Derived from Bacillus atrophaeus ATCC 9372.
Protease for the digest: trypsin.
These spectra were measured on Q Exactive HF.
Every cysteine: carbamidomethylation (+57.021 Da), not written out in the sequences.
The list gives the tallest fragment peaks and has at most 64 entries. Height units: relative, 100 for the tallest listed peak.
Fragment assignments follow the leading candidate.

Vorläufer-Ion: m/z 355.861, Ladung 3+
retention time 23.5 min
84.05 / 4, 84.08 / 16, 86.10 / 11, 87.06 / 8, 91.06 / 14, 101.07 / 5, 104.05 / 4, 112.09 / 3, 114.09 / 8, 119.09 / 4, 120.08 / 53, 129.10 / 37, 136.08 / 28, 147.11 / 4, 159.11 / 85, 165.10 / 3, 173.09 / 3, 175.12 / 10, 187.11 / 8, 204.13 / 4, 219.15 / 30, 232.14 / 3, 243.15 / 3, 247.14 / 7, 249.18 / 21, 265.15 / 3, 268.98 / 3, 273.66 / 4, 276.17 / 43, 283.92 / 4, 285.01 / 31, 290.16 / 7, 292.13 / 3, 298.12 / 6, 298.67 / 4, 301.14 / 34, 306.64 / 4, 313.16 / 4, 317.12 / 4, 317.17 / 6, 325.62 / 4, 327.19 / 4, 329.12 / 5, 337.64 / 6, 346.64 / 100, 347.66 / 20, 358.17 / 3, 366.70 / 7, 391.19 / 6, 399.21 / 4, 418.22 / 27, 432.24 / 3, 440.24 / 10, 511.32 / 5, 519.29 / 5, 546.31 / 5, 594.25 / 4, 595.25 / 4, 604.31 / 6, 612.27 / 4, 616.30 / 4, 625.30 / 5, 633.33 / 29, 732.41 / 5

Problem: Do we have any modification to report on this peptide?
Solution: No, none.

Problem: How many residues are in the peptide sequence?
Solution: It has 9 residues.

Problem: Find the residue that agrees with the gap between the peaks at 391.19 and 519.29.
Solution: The step is 128.10; lysine (K) has residue mass 128.09 and matches it.

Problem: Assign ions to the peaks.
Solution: y1 +R 175.12, y2 +T 276.17, y3 +D 391.19, y4 +K 519.29, y5 +N 633.33, y5++ 317.17, y6 +V 732.41, y6++ 366.70, y7++ +F 440.24, b2 +SV 187.11, y5-NH3 616.30, a2 159.11, int(NKD) 358.17, imm K-NH3 84.08, imm N 87.06, imm R-NH3 112.09, imm F 120.08

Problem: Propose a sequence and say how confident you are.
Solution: {"SVFVNKDTR": "99%"}

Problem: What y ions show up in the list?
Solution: y1, y2, y3, y4, y5, y6 and y7.